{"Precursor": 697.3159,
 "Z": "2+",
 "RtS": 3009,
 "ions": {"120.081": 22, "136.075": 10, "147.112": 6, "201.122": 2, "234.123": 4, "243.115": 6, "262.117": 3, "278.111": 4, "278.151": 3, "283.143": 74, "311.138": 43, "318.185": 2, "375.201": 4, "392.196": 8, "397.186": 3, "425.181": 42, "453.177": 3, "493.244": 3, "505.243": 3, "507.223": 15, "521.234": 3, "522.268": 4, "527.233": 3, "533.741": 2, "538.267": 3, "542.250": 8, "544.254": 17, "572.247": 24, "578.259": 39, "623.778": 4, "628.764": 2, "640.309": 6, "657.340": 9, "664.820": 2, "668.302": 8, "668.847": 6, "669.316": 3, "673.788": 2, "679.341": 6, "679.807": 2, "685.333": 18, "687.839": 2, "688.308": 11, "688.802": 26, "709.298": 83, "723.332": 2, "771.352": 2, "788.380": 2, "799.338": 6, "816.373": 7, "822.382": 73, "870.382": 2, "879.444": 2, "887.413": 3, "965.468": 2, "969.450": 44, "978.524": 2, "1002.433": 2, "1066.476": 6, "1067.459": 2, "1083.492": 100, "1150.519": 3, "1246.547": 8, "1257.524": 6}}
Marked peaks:
- 147.11: y1
- 278.15: y2
- 392.20: y3
- 507.22: y4
- 578.26: y5
- 709.30: y6
- 822.38: y7
- 969.45: y8
- 1083.49: y9
- 542.25: y9++
- 1246.55: y10
- 623.78: y10++
- 311.14: b2
- 425.18: b3
- 572.25: b4
- 685.33: b5
- 816.37: b6
- 887.41: b7
- 1002.43: b8
- 1066.48: y9-NH3
- 533.74: y9-NH3++
- 668.30: b5-NH3
- 799.34: b6-NH3
- 870.38: b7-NH3
- 283.14: a2
- 397.19: a3
- 544.25: a4
- 657.34: a5
- 788.38: a6
- 688.31: p-H2O++
- 688.80: p-NH3++
- 234.12: internal NF-CO
- 262.12: internal NF
- 278.11: internal YN
- 375.20: internal NFL
- 538.27: internal YNFL
- 120.08: imm. F
- 136.08: imm. Y
ID: FYNFLMADNMK
Estimated confidence: 99%
Calculated monoisotopic mass: 1392.6206 Da | Precursor error: -2.4 ppm | Explained intensity: 91% | Observed mass: 1392.617 Da | Stretches of unproven order: none

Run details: Note that fragmentation was by HCD. Origin: chemical peptide synthesis.